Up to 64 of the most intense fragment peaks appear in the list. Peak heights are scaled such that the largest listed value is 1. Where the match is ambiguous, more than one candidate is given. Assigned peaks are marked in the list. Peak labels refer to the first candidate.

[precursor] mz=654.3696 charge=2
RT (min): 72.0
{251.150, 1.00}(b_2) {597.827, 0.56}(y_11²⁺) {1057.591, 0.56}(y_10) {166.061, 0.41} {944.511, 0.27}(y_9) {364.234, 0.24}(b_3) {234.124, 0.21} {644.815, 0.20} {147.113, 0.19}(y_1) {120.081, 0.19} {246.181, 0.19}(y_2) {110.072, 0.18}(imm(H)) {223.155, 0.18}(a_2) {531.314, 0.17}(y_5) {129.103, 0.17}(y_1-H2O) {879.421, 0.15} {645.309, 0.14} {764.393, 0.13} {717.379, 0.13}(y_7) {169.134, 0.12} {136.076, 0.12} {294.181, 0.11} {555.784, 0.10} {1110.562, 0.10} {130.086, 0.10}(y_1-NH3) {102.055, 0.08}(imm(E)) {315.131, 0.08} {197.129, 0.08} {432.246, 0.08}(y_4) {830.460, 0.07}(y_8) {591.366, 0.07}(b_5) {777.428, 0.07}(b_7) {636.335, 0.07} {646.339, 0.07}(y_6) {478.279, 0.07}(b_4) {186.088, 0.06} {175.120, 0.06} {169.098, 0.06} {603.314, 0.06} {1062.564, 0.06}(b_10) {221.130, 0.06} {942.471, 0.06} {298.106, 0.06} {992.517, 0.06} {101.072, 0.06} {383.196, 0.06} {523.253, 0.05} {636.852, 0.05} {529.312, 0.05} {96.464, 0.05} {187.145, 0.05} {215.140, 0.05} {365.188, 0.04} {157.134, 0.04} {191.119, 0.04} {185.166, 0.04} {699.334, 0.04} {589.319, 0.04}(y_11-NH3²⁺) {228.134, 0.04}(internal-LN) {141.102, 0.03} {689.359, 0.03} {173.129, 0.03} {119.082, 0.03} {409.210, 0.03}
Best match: IHLNLADVGEVK (very strong)
Mods: none
Elemental formula: C58H98N16O18
Calculated mass: 1306.7245 Da
Bond coverage: 10 of 11
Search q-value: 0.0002
Neutral mass: 1306.725 Da

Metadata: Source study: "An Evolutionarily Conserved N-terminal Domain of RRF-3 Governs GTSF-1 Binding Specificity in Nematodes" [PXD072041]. Species listed for the study: Caenorhabditis briggsae and Pristionchus pacificus. The study tests whether the nematode GTSF-1 binds the RNA-dependent RNA polymerase RRF-3, rather than PIWI, across nematode species, and maps the binding domain. Immunoprecipitation with mass spectrometry of GTSF-1 from gravid adult lysates of C. briggsae and P. pacificus was compared with rabbit IgG control pull-downs or gtsf-1 deletion animals, with 4 biological replicates. The sample: material: whole animals (gravid adults); genotype: wild type; treatment: IgG control (rabbit IgG); time: adult; extract: immunoprecipitation. Protein digestion was performed with trypsin. Tandem mass spectra were obtained on Q Exactive Plus by means of HCD fragmentation.